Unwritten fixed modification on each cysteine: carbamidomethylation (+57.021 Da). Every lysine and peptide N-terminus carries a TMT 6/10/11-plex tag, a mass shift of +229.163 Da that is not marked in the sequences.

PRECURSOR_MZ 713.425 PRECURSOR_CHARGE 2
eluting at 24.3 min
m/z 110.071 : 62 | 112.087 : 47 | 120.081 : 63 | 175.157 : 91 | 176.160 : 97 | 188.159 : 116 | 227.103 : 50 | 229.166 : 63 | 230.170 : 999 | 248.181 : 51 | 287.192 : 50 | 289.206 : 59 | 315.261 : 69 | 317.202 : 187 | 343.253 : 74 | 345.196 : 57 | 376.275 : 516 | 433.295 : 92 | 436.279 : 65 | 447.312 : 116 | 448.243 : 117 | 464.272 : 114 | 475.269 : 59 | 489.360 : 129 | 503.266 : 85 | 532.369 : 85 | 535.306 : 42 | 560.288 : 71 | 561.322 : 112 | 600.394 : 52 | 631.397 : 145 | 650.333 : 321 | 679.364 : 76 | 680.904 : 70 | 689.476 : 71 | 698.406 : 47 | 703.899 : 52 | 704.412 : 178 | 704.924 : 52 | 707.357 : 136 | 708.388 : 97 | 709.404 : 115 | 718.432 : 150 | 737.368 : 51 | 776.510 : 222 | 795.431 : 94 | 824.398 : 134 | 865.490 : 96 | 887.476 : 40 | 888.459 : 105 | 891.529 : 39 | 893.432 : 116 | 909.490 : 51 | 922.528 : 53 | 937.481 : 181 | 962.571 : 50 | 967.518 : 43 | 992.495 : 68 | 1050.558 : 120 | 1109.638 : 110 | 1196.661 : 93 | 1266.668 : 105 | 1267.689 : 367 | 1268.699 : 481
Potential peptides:
#1 SFADSSLIK [99%]
Modified residues: only the fixed ones
Formula: C59[13C]8H110N12[15N]2O19
Theoretical neutral mass: 1424.8281 Da
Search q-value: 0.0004
Measured neutral mass: 1424.835 Da
Peak assignments:
immonium F: 120.081
tag ion: 230.170
a1: 289.206
b1: 317.202
y1: 376.275
a2: 436.279
b2: 464.272
y2: 489.360
b3: 535.306
b4: 650.333
y4: 689.476
prec-H2O(2+): 704.412
b5: 737.368
y5: 776.510
b6: 824.398
y6: 891.529
a7: 909.490
b7: 937.481
y7: 962.571
b8: 1050.558
y8: 1109.638

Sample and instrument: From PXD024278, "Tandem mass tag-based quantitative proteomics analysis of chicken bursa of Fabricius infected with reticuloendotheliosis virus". Taxon: Gallus gallus. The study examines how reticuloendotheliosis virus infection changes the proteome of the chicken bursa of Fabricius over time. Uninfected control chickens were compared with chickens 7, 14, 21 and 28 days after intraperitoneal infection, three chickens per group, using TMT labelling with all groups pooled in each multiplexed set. Recorded for this sample: strain: specific-pathogen-free chicken; material: bursa of Fabricius; fraction: 5. Protein digestion was performed with trypsin. The instrument in this experiment was Q Exactive Plus; ions were fragmented by HCD.